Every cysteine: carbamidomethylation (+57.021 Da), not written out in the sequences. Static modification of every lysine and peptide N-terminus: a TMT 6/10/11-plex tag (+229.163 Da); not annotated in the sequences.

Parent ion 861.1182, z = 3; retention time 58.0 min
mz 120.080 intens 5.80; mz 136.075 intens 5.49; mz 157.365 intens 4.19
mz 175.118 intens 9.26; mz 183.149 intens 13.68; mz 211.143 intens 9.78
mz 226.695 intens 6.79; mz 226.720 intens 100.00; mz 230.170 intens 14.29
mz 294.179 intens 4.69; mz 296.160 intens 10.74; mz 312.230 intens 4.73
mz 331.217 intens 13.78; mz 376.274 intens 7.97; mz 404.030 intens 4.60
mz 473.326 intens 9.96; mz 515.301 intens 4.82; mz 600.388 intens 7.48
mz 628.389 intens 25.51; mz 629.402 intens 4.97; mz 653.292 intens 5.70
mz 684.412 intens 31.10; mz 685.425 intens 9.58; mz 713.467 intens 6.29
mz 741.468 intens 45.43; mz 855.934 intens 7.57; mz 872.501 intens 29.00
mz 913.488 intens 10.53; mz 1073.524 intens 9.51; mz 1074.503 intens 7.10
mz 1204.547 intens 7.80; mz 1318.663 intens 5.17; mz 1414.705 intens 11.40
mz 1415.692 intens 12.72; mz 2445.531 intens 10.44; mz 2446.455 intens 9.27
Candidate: TPSLLMPPTPIMCGGDWPLLR [near certain, 99%]
Error: -5.5 ppm; Share of listed intensity explained: 59%; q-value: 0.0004; Observed mass: 2580.333 Da; Residues the ladder does not order: P2-S3, P7-T9, P10-I11, G14-D16, W17-L20
Peak identities: y_1 (175.118); PI-CO internal (183.149); PI internal (211.143); tag ion (230.170); PPT internal (296.160); b_1 (331.217); b_3 (515.301); a_4 (600.388); b_4 (628.389); b_4 M+1 (629.402); y_5 (684.412); y_5 M+1 (685.425); a_5 (713.467); b_5 (741.468); b_6 (872.501); y_8 (913.488); y_9 (1073.524); y_10 (1204.547); y_12 (1414.705); y_12 M+1 (1415.692)

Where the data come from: Sampled organism(s): Arabidopsis thaliana. Recorded for this sample: material: whole seedlings. The peptides come from proteins digested with trypsin. The instrument in this experiment was Q Exactive; ions were fragmented by HCD.